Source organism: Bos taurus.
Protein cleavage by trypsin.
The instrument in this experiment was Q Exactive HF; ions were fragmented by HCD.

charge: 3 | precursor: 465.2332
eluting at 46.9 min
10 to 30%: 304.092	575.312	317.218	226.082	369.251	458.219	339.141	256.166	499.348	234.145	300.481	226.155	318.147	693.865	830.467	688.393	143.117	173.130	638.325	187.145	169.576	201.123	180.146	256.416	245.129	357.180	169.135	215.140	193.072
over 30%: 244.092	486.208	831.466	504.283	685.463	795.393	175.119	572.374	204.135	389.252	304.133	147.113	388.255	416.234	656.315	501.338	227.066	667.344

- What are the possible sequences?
  HSNFLGAYDTIR (near certain)

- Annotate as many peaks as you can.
  175.119 (y1) | 339.141 (b3) | 389.252 (y3) | 458.219 (a4) | 486.208 (b4) | 504.283 (y4) | 656.315 (b6) | 667.344 (y5) | 795.393 (y7)